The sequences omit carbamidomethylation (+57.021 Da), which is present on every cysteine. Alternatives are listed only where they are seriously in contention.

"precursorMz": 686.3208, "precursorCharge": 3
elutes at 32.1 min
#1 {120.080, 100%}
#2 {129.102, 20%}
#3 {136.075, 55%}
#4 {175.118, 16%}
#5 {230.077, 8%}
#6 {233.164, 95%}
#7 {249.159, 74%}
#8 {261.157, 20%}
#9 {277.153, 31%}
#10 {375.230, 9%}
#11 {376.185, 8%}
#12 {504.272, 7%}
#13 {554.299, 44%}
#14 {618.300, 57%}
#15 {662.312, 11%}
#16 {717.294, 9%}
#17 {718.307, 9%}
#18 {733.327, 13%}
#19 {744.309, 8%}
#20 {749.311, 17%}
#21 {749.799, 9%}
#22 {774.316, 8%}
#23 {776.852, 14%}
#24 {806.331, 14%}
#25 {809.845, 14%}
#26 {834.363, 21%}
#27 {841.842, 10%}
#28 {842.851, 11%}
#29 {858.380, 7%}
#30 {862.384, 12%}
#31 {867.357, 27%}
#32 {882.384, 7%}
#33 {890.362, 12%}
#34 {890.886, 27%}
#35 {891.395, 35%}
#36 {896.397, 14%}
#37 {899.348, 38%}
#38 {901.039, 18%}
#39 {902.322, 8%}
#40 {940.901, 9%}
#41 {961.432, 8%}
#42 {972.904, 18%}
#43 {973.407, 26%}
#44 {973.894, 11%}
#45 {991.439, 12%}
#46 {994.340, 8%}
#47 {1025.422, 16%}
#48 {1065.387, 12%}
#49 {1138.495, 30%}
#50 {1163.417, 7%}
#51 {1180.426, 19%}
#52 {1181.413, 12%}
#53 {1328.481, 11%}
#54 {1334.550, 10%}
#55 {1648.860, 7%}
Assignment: LYIDNDGKFENDEEVTR (0.99)
Modified residues: none | Share of listed intensity explained: 44% | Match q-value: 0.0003 | Taxon: Caenorhabditis elegans | Observed mass: 2055.941 Da
Assigned peaks:
- 175.118: y1 +R
- 375.230: y3 +VT
- 504.272: y4 +E
- 862.384: y7 +NDE
- 991.439: y8 +E
- 1138.495: y9 +F
- 662.312: y11(2+) +GK
- 776.852: y13(2+) +ND
- 834.363: y14(2+) +D
- 890.886: y15(2+) +I
- 277.153: b2 +LY
- 891.395: b15(2+)
- 973.407: y8-H2O
- 774.316: b7-NH3
- 882.384: b15-H2O(2+)
- 249.159: a2
- 230.077: DN internal
- 120.080: imm F
- 136.075: imm Y

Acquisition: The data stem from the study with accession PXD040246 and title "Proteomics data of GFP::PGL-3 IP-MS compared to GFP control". The sample was prepared from Caenorhabditis elegans. Sample details: material: embryos; treatment: heat stress (26 °C); extract: GFP-Trap immunoprecipitation. The digesting enzyme was trypsin. The mass spectrometer used was Orbitrap Exploris 480, with HCD as the fragmentation method.